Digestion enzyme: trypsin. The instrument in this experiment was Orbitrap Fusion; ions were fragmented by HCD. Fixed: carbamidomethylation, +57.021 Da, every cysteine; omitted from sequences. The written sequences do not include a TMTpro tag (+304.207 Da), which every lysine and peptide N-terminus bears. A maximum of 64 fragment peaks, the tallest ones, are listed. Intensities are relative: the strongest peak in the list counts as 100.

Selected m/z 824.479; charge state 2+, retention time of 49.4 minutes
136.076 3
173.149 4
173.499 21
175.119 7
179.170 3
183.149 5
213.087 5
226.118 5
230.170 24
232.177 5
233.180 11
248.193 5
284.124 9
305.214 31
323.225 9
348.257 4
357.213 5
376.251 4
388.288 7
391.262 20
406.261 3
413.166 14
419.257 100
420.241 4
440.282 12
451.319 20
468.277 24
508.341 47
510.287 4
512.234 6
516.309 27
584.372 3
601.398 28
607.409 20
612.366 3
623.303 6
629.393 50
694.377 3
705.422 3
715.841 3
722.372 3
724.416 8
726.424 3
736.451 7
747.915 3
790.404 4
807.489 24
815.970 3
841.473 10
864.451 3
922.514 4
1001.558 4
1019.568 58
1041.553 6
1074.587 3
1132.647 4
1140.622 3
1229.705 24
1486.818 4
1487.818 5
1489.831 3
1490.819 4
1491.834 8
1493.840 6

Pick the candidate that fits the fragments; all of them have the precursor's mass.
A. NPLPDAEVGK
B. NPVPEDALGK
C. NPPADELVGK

(A)

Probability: 0.99
Fragment assignments:
213.087	int(PD)
284.124	int(PDA)
305.214	whole tag
391.262	a1
413.166	int(PDAE)
419.257	b1
451.319	y1
508.341	y2
510.287	y7++
512.234	int(PDAEV)
516.309	b2
601.398	a3
607.409	y3
612.366	b3-NH3
623.303	int(PLPDAE)
629.393	b3
736.451	y4
807.489	y5
815.970	precursor-NH3++
841.473	b5
922.514	y6
1001.558	y7-H2O
1019.568	y7
1041.553	b7
1132.647	y8
1140.622	b8
1229.705	y9